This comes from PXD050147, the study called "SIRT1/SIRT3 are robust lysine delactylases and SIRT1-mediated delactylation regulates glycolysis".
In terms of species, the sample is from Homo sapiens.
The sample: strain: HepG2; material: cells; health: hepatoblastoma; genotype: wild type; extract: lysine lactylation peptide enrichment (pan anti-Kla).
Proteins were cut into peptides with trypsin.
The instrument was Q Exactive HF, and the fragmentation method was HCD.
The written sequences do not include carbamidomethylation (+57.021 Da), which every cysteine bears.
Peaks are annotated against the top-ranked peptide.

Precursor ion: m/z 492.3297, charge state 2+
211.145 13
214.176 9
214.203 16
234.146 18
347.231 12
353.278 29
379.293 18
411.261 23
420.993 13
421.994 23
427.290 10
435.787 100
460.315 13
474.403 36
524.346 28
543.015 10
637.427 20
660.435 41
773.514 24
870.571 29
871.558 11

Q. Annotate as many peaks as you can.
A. 234.146 [y2] | 347.231 [y3] | 460.315 [y4] | 660.435 [y5] | 773.514 [y6] | 870.571 [y7] | 435.787 [y7^2] | 211.145 [b2] | 524.346 [b4] | 637.427 [b5] | 411.261 [int PIK[+72.0211]] | 427.290 [int IK[+72.0211]L]

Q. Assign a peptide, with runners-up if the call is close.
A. IPIK[+72.0211]LISK, probability 90%